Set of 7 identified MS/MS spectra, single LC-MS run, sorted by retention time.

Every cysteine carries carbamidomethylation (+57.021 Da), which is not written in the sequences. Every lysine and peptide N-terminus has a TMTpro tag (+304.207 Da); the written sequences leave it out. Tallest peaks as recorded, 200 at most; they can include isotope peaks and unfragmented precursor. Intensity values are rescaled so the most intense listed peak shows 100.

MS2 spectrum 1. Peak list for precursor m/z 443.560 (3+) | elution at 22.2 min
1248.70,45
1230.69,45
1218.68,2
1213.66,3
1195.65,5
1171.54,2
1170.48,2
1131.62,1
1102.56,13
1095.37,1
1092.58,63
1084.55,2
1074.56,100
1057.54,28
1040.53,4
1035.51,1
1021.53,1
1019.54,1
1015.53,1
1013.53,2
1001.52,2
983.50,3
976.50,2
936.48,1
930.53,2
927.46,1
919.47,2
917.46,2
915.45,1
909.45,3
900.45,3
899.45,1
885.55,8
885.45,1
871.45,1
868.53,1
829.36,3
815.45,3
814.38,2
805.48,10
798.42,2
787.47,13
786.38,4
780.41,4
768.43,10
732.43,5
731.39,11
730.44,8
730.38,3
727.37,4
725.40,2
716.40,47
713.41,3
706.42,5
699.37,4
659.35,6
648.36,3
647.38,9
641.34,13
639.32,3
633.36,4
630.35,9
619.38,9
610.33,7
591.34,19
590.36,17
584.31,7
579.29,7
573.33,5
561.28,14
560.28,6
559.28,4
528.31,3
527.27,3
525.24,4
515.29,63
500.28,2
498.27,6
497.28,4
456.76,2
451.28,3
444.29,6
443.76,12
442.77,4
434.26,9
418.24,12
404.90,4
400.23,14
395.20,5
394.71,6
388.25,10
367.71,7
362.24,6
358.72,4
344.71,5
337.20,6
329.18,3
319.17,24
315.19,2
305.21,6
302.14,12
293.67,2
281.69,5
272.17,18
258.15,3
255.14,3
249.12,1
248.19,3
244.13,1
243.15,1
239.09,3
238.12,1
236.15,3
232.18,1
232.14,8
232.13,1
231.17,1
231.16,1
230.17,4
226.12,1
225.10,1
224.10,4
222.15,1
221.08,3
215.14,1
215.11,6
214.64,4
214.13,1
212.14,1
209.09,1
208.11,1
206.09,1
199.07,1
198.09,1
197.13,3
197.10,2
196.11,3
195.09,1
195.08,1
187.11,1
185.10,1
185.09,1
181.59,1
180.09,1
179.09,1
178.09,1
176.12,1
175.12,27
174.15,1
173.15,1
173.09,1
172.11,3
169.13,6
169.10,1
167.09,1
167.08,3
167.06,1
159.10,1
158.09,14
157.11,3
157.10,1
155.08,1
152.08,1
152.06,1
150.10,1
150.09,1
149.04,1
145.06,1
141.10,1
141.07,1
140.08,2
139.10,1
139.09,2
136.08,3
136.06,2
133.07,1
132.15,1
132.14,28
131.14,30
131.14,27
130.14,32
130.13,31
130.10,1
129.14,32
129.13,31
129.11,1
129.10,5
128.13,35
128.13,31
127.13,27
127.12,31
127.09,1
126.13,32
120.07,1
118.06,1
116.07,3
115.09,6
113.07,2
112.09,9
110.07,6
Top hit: ERGS(ph)PVSGR
P(correct): 99%
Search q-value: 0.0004
Peak assignments: 112.09: Imm-R-NH3, 126.13: reporter ion, 127.12: reporter ion, 127.13: reporter ion, 128.13: reporter ion, 128.13: reporter ion, 129.11: Imm-R, 129.13: reporter ion, 129.14: reporter ion, 130.13: reporter ion, 130.14: reporter ion, 131.14: reporter ion, 131.14: reporter ion, 132.14: reporter ion, 132.15: reporter ion, 157.11: y1-H2O, 158.09: y1-NH3, 159.10: y1-NH3 isotope, 175.12: y1, 176.12: y1 isotope, 214.13: y2-H2O, 215.11: y2-NH3, 226.12: internal-VSG-H2O, 232.14: y2, 244.13: internal-VSG, 258.15: y5++, 302.14: y3-NH3, 305.21: whole tag, 315.19: b3-H2O++, 319.17: y3, 400.23: y4-H2O, 418.24: y4, 434.26: b1, 456.76: b6-H3PO4++, 497.28: y5-H2O, 498.27: y5-NH3, 500.28: b7-H3PO4++, 515.29: y5, 573.33: b2-NH3, 584.31: y6-H3PO4, 590.36: b2, 619.38: a3, 630.35: b3-NH3, 641.34: y7-H3PO4, 647.38: b3, 716.40: b4-H3PO4, 786.38: a4, 814.38: b4

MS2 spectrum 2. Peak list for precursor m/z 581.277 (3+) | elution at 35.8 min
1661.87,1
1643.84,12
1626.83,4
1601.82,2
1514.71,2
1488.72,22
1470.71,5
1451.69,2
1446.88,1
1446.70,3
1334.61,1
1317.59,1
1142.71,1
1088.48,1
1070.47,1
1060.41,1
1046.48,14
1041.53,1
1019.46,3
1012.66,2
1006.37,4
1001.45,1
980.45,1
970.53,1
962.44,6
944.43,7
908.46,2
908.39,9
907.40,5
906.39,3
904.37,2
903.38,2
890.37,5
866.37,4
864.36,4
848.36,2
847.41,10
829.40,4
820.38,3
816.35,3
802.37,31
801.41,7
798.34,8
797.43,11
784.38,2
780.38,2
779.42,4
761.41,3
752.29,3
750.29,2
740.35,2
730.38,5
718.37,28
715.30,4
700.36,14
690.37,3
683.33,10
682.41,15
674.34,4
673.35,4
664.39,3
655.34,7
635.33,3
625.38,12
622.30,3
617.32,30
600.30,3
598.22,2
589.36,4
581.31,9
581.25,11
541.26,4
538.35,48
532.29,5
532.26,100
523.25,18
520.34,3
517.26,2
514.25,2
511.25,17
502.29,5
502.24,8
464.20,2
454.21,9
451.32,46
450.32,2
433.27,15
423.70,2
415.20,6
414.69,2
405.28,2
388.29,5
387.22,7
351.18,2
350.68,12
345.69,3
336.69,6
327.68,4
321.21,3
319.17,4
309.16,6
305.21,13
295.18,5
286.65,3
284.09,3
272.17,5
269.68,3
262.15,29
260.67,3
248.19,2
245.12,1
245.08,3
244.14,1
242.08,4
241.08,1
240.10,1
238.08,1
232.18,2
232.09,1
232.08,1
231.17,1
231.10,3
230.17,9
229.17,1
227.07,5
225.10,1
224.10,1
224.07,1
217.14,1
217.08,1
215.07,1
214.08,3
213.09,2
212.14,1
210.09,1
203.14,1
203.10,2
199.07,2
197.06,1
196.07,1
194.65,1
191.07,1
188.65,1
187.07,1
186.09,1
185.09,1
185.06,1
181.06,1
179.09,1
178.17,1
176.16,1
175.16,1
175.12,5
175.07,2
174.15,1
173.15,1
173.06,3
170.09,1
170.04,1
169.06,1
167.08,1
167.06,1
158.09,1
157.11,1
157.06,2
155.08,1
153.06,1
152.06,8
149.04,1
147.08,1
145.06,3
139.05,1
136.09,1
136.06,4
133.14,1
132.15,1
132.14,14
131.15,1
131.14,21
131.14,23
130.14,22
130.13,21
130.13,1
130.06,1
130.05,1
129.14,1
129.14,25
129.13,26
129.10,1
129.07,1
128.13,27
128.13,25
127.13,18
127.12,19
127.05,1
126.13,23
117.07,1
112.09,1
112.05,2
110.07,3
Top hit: QS(ph)DTEDGSSK
P(correct): 99%
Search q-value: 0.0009
Peak assignments: 126.13: reporter ion, 127.12: reporter ion, 127.13: reporter ion, 128.13: reporter ion, 128.13: reporter ion, 129.13: reporter ion, 129.14: reporter ion, 129.14: reporter ion, 130.13: reporter ion, 130.13: reporter ion, 130.14: reporter ion, 131.14: reporter ion, 131.14: reporter ion, 131.15: reporter ion, 132.14: reporter ion, 132.15: reporter ion, 133.14: reporter ion, 214.08: internal-GSS-H2O, 232.09: internal-GSS, 260.67: y2-H2O++, 269.68: y2++, 305.21: whole tag, 405.28: a1, 433.27: b1, 451.32: y1, 502.29: b2-H3PO4, 520.34: y2-H2O, 538.35: y2, 617.32: b3-H3PO4, 625.38: y3, 664.39: y4-H2O, 682.41: y4, 715.30: b3, 718.37: b4-H3PO4, 779.42: y5-H2O, 797.43: y5, 798.34: b4-H2O, 816.35: b4, 847.41: b5-H3PO4, 908.46: y6-H2O, 962.44: b6-H3PO4, 1019.46: b7-H3PO4, 1060.41: b6

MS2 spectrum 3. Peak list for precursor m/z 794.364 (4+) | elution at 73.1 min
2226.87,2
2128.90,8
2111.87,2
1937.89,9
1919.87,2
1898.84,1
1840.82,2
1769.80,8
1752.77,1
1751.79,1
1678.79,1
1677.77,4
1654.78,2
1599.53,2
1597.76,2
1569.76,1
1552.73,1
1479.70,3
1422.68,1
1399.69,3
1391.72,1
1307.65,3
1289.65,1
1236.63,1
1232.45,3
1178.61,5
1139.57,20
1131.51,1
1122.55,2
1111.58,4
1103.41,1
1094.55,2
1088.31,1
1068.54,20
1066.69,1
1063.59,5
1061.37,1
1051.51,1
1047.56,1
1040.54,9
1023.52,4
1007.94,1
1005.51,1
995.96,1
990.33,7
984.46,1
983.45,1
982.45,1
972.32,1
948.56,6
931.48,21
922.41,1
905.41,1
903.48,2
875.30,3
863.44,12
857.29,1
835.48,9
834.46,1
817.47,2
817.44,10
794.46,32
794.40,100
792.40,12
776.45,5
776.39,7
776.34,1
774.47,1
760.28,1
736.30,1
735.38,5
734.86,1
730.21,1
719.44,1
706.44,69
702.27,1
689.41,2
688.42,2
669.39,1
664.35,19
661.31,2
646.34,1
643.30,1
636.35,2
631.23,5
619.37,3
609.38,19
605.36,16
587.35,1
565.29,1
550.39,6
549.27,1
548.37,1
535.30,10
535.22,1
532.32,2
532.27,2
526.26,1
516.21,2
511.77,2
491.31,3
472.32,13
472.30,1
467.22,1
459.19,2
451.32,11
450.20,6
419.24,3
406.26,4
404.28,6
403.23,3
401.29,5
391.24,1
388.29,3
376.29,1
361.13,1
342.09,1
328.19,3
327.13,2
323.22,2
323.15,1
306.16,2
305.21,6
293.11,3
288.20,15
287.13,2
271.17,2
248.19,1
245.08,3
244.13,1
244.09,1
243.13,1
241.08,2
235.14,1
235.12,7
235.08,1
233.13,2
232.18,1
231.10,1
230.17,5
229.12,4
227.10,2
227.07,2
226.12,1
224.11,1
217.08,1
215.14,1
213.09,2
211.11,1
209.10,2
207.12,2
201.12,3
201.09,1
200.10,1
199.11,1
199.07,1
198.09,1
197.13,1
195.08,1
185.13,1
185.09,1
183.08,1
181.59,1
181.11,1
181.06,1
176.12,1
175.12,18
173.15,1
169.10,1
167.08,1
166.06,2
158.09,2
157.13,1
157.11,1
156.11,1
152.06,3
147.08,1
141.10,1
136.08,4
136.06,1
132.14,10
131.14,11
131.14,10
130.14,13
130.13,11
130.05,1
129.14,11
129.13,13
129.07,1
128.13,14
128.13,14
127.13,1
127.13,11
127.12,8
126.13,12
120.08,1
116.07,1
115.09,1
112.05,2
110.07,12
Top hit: VSNPDNHAPYS(ph)EGDEDDLEPHAIIR
P(correct): 99%
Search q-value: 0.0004
Peak assignments: 110.07: Imm-H, 126.13: reporter ion, 127.12: reporter ion, 127.13: reporter ion, 127.13: reporter ion, 128.13: reporter ion, 128.13: reporter ion, 129.13: reporter ion, 129.14: reporter ion, 130.13: reporter ion, 130.14: reporter ion, 131.14: reporter ion, 131.14: reporter ion, 132.14: reporter ion, 136.08: Imm-Y, 141.10: internal-AP-CO, 157.11: y1-H2O, 157.13: internal-AI-CO, 158.09: y1-NH3, 169.10: internal-AP, 175.12: y1, 176.12: y1 isotope, 181.11: internal-HA-CO, 185.09: internal-PD-CO, 185.13: internal-AI, 199.11: internal-EP-CO, 201.12: internal-DL-CO, 207.12: internal-PH-CO, 209.10: internal-HA, 213.09: internal-PD, 215.14: internal-LE-CO, 217.08: internal-DE-CO, 227.07: internal-DE-H2O, 227.10: internal-EP, 229.12: internal-DL, 235.12: internal-PH, 243.13: internal-LE, 245.08: internal-DE, 271.17: y2-NH3, 288.20: y2, 305.21: whole tag, 306.16: internal-HAP, 323.15: internal-NHA, 327.13: internal-NPD, 376.29: a1, 401.29: y3, 404.28: b1, 419.24: internal-PHAI, 472.32: y4, 491.31: b2, 526.26: b7-NH3++, 532.32: internal-PHAII, 535.22: internal-PDNHA, 587.35: b3-H2O, 605.36: b3, 609.38: y5, 689.41: y6-NH3, 706.44: y6, 734.86: b11-H3PO4++, 817.44: b5, 817.47: y7-H2O, 835.48: y7, 903.48: a6, 931.48: b6, 948.56: y8, 1040.54: a7, 1051.51: b7-NH3, 1063.59: y9, 1068.54: b7, 1111.58: a8, 1122.55: b8-NH3, 1139.57: b8, 1178.61: y10, 1236.63: b9, 1289.65: y11-H2O, 1307.65: y11, 1399.69: b10, 1422.68: y12, 1479.70: y13, 1597.76: b12-H3PO4, 1654.78: b13-H3PO4, 1677.77: y15-H3PO4, 1678.79: y15-H3PO4 isotope, 1769.80: b14-H3PO4, 1840.82: y16-H3PO4, 1898.84: b15-H3PO4, 1937.89: y17-H3PO4, 2128.90: b17-H3PO4, 2226.87: b17

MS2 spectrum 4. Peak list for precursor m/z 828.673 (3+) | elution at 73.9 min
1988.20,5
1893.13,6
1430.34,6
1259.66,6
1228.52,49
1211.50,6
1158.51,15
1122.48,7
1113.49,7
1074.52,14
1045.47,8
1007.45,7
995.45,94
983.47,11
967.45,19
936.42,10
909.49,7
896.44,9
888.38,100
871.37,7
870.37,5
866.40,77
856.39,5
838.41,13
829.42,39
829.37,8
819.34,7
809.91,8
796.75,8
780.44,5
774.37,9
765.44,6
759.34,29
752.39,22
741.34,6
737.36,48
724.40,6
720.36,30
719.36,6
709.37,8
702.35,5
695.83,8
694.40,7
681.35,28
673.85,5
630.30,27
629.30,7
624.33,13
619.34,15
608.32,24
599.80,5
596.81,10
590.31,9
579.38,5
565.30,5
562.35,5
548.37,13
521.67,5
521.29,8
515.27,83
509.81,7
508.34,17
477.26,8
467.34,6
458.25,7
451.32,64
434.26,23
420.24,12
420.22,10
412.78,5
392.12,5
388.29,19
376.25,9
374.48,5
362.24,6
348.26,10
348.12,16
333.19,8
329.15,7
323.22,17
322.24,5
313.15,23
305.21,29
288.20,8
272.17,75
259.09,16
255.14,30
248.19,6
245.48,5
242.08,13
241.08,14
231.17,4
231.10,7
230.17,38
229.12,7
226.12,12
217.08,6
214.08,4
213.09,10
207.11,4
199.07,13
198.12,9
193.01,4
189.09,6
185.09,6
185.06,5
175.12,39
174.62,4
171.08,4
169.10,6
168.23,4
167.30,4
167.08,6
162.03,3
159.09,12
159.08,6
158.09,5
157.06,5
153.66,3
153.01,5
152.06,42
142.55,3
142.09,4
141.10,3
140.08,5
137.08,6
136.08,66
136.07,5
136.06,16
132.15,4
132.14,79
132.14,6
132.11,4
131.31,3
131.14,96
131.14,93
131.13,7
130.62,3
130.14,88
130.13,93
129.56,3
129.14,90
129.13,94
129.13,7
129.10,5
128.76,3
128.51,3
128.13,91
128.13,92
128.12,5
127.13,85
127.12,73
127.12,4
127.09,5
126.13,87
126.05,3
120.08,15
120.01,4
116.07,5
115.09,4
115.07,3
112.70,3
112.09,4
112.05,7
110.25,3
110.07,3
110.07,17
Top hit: ESSEEEYDS(ph)GVEEDGWPR
P(correct): 99%
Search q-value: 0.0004
Peak assignments: 112.09: Imm-R-NH3, 126.13: reporter ion, 127.12: reporter ion, 127.12: reporter ion, 127.13: reporter ion, 128.12: reporter ion, 128.13: reporter ion, 128.13: reporter ion, 129.13: reporter ion, 129.13: reporter ion, 129.14: reporter ion, 130.13: reporter ion, 130.14: reporter ion, 131.13: reporter ion, 131.14: reporter ion, 131.14: reporter ion, 132.14: reporter ion, 132.14: reporter ion, 132.15: reporter ion, 136.08: Imm-Y, 137.08: Imm-Y isotope, 158.09: y1-NH3, 159.09: Imm-W, 175.12: y1, 189.09: internal-SE-CO, 199.07: internal-SE-H2O, 217.08: internal-SE, 229.12: internal-VE, 231.10: internal-EE-CO, 241.08: internal-EE-H2O, 255.14: y2-NH3, 259.09: internal-EE, 272.17: y2, 305.21: whole tag, 434.26: b1, 458.25: y3, 515.27: y4, 521.29: b2, 590.31: b3-H2O, 608.32: b3, 630.30: y5, 709.37: a4, 719.36: b4-H2O, 737.36: b4, 741.34: y6-H2O, 759.34: y6, 838.41: a5, 866.40: b5, 870.37: y7-H2O, 888.38: y7, 967.45: a6, 995.45: b6, 1113.49: y10-H3PO4, 1158.51: b7, 1228.52: y11-H3PO4

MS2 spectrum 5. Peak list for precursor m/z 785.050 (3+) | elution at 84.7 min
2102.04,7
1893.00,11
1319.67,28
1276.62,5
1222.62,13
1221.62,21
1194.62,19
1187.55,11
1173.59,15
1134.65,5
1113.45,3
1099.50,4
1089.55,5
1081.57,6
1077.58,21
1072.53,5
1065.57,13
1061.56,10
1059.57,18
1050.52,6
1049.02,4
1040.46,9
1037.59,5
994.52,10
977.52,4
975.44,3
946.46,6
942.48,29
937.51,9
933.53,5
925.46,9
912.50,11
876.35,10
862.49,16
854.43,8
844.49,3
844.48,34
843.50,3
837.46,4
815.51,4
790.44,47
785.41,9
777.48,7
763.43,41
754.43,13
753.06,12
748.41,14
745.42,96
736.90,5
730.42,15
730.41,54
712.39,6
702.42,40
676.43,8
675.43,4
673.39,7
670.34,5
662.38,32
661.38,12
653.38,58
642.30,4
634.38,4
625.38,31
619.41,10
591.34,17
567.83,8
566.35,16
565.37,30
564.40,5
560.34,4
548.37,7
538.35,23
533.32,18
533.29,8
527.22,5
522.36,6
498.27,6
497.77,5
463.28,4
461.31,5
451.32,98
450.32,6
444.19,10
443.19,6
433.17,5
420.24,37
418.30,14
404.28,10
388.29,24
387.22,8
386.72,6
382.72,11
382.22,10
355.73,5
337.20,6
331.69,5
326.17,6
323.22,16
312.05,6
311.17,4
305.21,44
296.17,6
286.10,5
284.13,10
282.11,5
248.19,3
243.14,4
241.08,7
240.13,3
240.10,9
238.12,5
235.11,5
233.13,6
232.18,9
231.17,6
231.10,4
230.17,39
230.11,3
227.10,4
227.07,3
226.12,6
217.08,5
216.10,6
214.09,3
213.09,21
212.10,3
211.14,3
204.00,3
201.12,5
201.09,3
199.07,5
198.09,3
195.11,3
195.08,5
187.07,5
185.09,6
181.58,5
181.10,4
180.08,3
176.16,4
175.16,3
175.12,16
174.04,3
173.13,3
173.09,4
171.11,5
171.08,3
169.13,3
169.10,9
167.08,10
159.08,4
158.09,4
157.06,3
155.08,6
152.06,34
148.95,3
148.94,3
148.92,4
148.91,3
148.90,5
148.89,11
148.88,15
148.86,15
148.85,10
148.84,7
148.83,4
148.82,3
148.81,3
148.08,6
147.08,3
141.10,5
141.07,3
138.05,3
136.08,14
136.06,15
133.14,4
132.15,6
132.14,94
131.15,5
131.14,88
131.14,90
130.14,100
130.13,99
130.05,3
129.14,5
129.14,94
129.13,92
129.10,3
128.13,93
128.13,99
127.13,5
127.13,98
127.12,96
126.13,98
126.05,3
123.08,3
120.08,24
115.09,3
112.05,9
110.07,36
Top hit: DLQS(ph)PDFTAGFHSDK
P(correct): 98%
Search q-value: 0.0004
Peak assignments: 110.07: Imm-H, 120.08: Imm-F, 126.13: reporter ion, 127.12: reporter ion, 127.13: reporter ion, 127.13: reporter ion, 128.13: reporter ion, 128.13: reporter ion, 129.13: reporter ion, 129.14: reporter ion, 129.14: reporter ion, 130.13: reporter ion, 130.14: reporter ion, 131.14: reporter ion, 131.14: reporter ion, 131.15: reporter ion, 132.14: reporter ion, 132.15: reporter ion, 133.14: reporter ion, 212.10: internal-TAG-H2O, 230.11: internal-TAG, 305.21: whole tag, 386.72: y4-H2O++, 420.24: b1, 451.32: y1, 497.77: y6++, 498.27: y6++ isotope, 533.32: b2, 566.35: y2, 653.38: y3, 661.38: b3, 730.41: b4-H3PO4, 790.44: y4, 937.51: y5, 942.48: b6-H3PO4, 994.52: y6, 1040.46: b6, 1065.57: y7, 1089.55: b7-H3PO4

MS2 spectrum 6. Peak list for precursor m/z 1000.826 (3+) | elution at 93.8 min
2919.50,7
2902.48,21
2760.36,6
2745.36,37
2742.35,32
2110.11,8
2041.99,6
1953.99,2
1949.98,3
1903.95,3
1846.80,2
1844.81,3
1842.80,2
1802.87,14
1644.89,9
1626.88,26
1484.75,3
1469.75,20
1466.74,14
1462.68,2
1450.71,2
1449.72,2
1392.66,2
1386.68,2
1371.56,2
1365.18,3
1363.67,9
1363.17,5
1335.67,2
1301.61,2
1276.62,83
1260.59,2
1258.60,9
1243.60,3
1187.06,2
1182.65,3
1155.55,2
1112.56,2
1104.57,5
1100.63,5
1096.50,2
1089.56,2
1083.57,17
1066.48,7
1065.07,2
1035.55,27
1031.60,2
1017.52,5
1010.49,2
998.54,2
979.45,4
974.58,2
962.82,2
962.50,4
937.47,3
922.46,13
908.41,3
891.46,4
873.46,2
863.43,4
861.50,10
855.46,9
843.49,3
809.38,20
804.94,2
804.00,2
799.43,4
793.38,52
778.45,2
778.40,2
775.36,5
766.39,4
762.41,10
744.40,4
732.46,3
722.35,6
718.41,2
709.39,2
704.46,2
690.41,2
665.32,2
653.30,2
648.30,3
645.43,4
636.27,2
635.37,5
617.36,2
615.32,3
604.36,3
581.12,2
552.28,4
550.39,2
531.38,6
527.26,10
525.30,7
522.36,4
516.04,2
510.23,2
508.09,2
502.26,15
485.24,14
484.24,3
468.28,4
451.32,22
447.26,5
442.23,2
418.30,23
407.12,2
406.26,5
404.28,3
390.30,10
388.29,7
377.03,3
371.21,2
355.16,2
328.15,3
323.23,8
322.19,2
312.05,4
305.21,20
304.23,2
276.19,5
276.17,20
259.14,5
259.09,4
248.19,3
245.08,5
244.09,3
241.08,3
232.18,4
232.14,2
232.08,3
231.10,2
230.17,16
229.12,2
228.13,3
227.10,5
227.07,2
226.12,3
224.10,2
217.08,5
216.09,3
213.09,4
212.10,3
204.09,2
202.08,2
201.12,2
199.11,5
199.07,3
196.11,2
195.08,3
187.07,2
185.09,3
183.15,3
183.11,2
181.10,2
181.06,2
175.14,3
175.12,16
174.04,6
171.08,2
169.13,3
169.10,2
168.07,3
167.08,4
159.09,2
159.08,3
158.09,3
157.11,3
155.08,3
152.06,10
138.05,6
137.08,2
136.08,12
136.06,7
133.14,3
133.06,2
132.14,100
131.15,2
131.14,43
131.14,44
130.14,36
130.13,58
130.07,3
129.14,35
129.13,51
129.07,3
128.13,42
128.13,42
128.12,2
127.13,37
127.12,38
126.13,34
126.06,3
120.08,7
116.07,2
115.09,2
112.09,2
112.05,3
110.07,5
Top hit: LINSELGS(ph)PSRADPLSADYQPETR
P(correct): 95%
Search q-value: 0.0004
Peak assignments: 112.09: Imm-R-NH3, 126.13: reporter ion, 127.12: reporter ion, 127.13: reporter ion, 128.12: reporter ion, 128.13: reporter ion, 128.13: reporter ion, 129.13: reporter ion, 129.14: reporter ion, 130.13: reporter ion, 130.14: reporter ion, 131.14: reporter ion, 131.14: reporter ion, 131.15: reporter ion, 132.14: reporter ion, 133.14: reporter ion, 136.08: Imm-Y, 137.08: Imm-Y isotope, 157.11: y1-H2O, 158.09: y1-NH3, 159.08: internal-SA, 167.08: internal-PS-H2O, 175.12: y1, 183.11: internal-LS-H2O, 185.09: internal-PS, 187.07: internal-AD, 199.07: internal-SE-H2O, 199.11: internal-PE-CO, 201.12: internal-LS, 202.08: internal-NS, 213.09: internal-DP, 217.08: internal-SE, 226.12: internal-QP, 227.10: internal-PE, 228.13: internal-IN, 231.10: internal-ET, 259.14: y2-NH3, 276.17: y2, 305.21: whole tag, 328.15: internal-PET, 355.16: internal-QPE, 390.30: a1, 418.30: b1, 484.24: internal-PLSAD, 485.24: y4-NH3, 502.26: y4, 527.26: internal-PSRAD, 531.38: b2, 645.43: b3, 704.46: a4, 732.46: b4, 793.38: y6, 843.49: b5-H2O, 861.50: b5, 908.41: y7, 974.58: b6, 979.45: y8, 1031.60: b7, 1066.48: y9, 1100.63: b8-H3PO4, 1258.60: y11-H2O, 1276.62: y11, 1462.68: y13, 1626.88: b13-H3PO4, 1802.87: y16, 2041.99: y19-H3PO4, 2110.11: b18-H3PO4

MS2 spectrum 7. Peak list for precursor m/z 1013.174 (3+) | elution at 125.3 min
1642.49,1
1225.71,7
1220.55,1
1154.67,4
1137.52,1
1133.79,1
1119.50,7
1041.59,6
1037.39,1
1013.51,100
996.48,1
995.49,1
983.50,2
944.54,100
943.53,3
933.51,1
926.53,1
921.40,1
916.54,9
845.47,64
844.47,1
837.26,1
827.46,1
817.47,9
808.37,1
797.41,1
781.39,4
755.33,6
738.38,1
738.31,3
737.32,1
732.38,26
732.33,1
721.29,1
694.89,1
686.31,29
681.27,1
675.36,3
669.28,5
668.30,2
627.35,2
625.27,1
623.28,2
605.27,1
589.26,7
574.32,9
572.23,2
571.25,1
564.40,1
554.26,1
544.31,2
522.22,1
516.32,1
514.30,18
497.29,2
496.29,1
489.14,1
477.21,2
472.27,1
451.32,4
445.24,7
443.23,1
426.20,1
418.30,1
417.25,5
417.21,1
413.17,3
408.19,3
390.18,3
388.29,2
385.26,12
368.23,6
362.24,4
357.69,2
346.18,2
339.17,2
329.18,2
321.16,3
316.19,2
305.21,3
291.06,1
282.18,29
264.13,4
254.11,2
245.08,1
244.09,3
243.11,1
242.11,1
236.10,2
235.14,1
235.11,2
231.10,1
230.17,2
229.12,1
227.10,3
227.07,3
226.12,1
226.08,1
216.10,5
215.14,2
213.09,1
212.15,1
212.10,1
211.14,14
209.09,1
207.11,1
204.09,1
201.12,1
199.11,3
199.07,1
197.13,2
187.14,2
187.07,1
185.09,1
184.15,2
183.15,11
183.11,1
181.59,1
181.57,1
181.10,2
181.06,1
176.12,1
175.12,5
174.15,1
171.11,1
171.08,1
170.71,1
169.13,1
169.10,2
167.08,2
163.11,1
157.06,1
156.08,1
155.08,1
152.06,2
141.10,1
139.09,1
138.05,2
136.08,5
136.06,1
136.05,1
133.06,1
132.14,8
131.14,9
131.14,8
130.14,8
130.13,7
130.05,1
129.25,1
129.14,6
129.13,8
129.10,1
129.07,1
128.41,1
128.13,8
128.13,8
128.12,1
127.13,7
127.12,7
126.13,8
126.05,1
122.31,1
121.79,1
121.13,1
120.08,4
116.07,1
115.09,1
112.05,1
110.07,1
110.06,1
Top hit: GPDTGLVPLAYVTLTPTPSS(ph)PPGSSQN
P(correct): 90%
Alternatives: GPDTGLVPLAYVTLTPTPS(ph)SPPGSSQN, probability 5%
Peak assignments (top candidate): 126.13: reporter ion, 127.12: reporter ion, 127.13: reporter ion, 128.12: reporter ion, 128.13: reporter ion, 128.13: reporter ion, 129.13: reporter ion, 129.14: reporter ion, 130.13: reporter ion, 130.14: reporter ion, 131.14: reporter ion, 131.14: reporter ion, 132.14: reporter ion, 136.08: Imm-Y, 155.08: internal-PG, 167.08: internal-PS-H2O, 169.13: internal-VP-CO, 171.11: internal-GL, 181.10: internal-TP-H2O, 183.11: internal-VT-H2O, 183.15: internal-PL-CO, 184.15: internal-PL-CO isotope, 185.09: internal-PS, 187.14: internal-TL-CO, 197.13: internal-VP, 199.11: internal-TP, 201.12: internal-VT, 207.11: internal-AY-CO, 211.14: internal-PL, 212.15: internal-PL isotope, 213.09: internal-PD, 215.14: internal-TL, 216.10: internal-SQ, 235.11: internal-AY, 242.11: internal-PGS, 243.11: y2-H2O, 244.09: y2-NH3, 282.18: internal-PLA, 305.21: whole tag, 316.19: internal-TLT, 339.17: internal-PPGS, 362.24: b1, 426.20: internal-PPGSS, 445.24: internal-PLAY, 544.31: internal-PLAYV, 554.26: internal-PPGSSQ, 571.25: y6-H2O, 572.23: y6-NH3, 574.32: b3, 589.26: y6, 668.30: y7-H2O, 669.28: y7-NH3, 675.36: b4, 686.31: y7, 732.38: b5, 755.33: y8-H3PO4, 817.47: a6, 827.46: b6-H2O, 845.47: b6, 916.54: a7, 926.53: b7-H2O, 944.54: b7, 1037.39: y10, 1041.59: b8, 1137.52: y12-H3PO4, 1154.67: b9, 1225.71: b10

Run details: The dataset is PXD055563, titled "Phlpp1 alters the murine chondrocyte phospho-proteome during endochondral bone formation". Sample from Mus musculus. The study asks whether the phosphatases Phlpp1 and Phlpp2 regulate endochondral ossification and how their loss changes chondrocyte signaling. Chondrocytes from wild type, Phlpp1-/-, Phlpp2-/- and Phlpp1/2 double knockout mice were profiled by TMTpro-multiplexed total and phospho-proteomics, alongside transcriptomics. Digestion protease: trypsin. Source instrument: Orbitrap Fusion Lumos.